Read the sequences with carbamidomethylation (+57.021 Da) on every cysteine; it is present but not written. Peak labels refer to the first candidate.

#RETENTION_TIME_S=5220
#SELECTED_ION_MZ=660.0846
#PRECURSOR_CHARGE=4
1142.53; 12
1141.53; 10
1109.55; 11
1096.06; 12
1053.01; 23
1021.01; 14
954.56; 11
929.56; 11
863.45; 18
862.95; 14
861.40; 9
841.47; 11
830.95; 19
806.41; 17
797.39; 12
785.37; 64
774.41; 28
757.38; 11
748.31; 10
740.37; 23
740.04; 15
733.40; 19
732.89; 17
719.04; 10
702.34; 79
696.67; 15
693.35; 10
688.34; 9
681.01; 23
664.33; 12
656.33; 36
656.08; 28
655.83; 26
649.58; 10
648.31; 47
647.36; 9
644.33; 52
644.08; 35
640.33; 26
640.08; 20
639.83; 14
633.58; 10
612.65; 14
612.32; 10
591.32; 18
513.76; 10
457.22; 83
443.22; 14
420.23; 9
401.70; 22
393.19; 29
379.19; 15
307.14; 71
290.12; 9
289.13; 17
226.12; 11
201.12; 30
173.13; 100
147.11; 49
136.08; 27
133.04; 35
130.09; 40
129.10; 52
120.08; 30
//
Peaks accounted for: y(1)-H2O = 129.10, y(1)-NH3 = 130.09, C(cam) immonium = 133.04, Y immonium = 136.08, y(1) = 147.11, int PQ = 226.12, y(2)-H2O = 289.13, y(2)-NH3 = 290.12, y(2) = 307.14, b(6)²⁺ = 393.19, y(3) = 420.23, b(7)²⁺ = 457.22, b(8)²⁺ = 513.76, precursor-CH4SO⁴⁺ = 644.08, precursor-CH4SO⁴⁺ 13C = 644.33, y(5) = 647.36, b(5) = 648.31, precursor-NH3⁴⁺ = 655.83, precursor-NH3⁴⁺ 13C = 656.08, precursor-NH3⁴⁺ 13C2 = 656.33, b(16)³⁺ = 664.33, b(17)³⁺ = 702.34, y(12)²⁺ = 732.89, b(18)³⁺ = 740.04, b(18)³⁺ 13C = 740.37, a(6) = 757.38, y(13)-CH4SO²⁺ = 774.41, b(6) = 785.37, y(13)²⁺ = 806.41, y(14)-CH4SO²⁺ = 830.95, y(14)²⁺ = 862.95, y(14)²⁺ 13C = 863.45, b(17)²⁺ = 1053.01, b(18)²⁺ = 1109.55
Best hit: (+43.01)-ADRVYHQLM(+15.99)GHRPQLENLLCK (likely, 70%)
Neutral mass: 2636.309 Da

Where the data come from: Peptides were generated by digestion with trypsin. Setup: Orbitrap Exploris 480, HCD.